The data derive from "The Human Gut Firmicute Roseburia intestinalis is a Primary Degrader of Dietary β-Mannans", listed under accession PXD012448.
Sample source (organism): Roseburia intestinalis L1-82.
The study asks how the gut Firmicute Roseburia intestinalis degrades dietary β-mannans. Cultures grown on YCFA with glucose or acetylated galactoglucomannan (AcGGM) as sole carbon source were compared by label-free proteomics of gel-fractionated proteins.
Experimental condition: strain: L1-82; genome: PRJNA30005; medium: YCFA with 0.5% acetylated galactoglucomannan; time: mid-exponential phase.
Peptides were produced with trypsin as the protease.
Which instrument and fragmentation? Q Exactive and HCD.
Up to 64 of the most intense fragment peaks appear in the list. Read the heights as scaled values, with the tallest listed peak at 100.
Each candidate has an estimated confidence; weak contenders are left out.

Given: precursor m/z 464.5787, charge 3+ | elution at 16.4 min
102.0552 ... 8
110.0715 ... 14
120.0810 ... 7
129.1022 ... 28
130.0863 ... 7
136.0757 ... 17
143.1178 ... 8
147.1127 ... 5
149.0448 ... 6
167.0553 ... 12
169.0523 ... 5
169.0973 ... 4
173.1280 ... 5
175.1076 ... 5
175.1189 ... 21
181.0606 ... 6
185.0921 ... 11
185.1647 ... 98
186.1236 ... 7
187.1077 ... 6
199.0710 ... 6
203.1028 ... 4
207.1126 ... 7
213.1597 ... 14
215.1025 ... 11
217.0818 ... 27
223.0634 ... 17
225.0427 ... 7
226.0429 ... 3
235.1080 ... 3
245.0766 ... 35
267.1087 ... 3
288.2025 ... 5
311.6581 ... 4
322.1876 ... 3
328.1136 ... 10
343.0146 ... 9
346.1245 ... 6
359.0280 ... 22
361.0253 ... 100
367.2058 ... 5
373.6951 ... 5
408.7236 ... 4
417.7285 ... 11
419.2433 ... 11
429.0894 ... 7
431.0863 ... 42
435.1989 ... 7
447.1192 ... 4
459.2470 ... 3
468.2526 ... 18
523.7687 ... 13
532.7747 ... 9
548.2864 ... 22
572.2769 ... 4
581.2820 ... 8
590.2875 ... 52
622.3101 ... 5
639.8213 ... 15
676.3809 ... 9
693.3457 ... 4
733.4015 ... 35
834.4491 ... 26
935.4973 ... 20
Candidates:
#1 LVDETTGKEMIR (confidence 99%)
PTMs: none
Molecular formula: C58H102N16O21S
Share of listed intensity explained: 58%
Cleavages seen: 11 of 11
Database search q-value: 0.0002
Measured neutral mass: 1390.714 Da
Annotation: 175.1189 (y1 +R), 288.2025 (y2 +I), 419.2433 (y3 +M), 548.2864 (y4 +E), 676.3809 (y5 +K), 733.4015 (y6 +G), 367.2058 (y6++), 834.4491 (y7 +T), 417.7285 (y7++), 935.4973 (y8 +T), 468.2526 (y8++), 532.7747 (y9++ +E), 590.2875 (y10++ +D), 639.8213 (y11++ +V), 213.1597 (b2 +LV), 408.7236 (y7-H2O++), 459.2470 (y8-H2O++), 523.7687 (y9-H2O++), 581.2820 (y10-H2O++), 185.1647 (a2), 175.1076 (int. TT-CO), 185.0921 (int. TT-H2O), 186.1236 (int. GK), 187.1077 (int. VD-CO), 203.1028 (int. TT), 215.1025 (int. VD), 217.0818 (int. DE-CO), 245.0766 (int. DE), 328.1136 (int. DET-H2O), 346.1245 (int. DET), 102.0552 (immonium E)